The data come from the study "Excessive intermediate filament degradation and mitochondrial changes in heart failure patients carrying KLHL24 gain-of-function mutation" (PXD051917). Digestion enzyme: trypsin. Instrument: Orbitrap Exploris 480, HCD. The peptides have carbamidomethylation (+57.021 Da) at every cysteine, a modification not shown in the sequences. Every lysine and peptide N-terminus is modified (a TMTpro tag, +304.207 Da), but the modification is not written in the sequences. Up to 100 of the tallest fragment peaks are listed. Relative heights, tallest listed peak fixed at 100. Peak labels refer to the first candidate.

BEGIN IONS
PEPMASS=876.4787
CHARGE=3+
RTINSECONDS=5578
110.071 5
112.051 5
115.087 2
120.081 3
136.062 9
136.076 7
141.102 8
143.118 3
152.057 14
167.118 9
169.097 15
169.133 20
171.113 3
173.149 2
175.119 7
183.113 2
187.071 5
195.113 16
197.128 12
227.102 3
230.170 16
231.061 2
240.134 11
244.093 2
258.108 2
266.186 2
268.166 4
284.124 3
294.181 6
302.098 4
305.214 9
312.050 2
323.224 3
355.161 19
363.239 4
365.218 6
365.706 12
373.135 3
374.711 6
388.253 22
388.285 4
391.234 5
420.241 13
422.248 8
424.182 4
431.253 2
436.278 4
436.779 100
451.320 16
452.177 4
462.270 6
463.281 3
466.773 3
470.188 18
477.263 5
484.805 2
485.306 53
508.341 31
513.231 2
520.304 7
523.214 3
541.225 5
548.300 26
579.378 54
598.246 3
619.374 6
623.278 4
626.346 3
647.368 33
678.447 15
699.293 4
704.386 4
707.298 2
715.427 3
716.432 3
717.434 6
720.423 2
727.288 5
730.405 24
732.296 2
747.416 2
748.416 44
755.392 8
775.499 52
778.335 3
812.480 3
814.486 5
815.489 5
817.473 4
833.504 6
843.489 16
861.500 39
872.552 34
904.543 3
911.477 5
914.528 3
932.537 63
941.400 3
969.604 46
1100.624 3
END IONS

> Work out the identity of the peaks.
y_6²⁺ 436.78, b_7 932.54, y_3 579.38, y_7²⁺ 485.31, y_5 775.50, y_7 969.60, b_5 748.42, b_6 861.50, y_6 872.55, b_4 647.37, y_2 508.34, b_3 548.30, b_5-H2O 730.41, y_5²⁺ 388.25, PV-CO internal 169.13, PAAD internal 355.16, PAADD internal 470.19, b_6-H2O 843.49, y_1 451.32, PP internal 195.11, y_4 678.45, AP internal 169.10, b_1 420.24, PV internal 197.13, APA internal 240.13, intact tag 305.21, PP-CO internal 167.12, y_13-H2O²⁺ 755.39, AP-CO internal 141.10, a_3 520.30, a_6 833.50, PPV internal 294.18, a_4 619.37, PPPVA internal 462.27, PPVA internal 365.22, PAADDA internal 541.23, PPPV internal 391.23, b_2 477.26, AD internal 187.07, ADD internal 302.10, PVA internal 268.17, AADD internal 373.14, AV-CO internal 143.12, AV internal 171.11, b_9 1100.62, EP internal 227.10, b_7-H2O 914.53, GEP internal 284.12, a_7 904.54, AAD internal 258.11, a_5 720.42, DAG internal 244.09, DD internal 231.06

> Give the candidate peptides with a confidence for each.
DGAVTLAPAADDAGEPPPVAGK 99%

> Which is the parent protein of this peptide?
Protein spire homolog 1 (SPIRE1, Q08AE8), residues 93 to 114.